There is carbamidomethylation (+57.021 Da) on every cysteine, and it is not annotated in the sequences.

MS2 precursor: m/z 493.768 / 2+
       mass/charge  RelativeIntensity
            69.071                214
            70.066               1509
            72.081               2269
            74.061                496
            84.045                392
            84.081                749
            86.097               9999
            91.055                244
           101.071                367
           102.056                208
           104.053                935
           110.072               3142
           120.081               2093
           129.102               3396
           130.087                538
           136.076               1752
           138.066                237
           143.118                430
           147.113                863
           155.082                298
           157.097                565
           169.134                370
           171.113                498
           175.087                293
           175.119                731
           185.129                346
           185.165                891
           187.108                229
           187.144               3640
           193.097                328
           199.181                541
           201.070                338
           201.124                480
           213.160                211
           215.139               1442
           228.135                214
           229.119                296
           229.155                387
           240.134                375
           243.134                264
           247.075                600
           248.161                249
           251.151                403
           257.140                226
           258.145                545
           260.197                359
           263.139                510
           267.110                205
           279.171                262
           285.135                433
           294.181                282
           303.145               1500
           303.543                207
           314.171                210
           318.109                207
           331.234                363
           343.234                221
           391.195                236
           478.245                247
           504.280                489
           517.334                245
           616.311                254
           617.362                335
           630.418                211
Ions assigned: none made
First choice: no reliable match
Measured neutral mass: 985.521 Da

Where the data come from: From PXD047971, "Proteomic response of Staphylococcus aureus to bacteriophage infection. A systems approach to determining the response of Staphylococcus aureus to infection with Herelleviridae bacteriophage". Sample: Staphylococcus aureus. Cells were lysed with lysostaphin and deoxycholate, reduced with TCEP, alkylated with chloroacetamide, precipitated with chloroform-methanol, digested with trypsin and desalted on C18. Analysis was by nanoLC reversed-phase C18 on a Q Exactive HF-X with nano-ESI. Recorded for this sample: strain: SA191REV (sequence type 239); material: cells; medium: LB. Digestion of the proteins employed trypsin.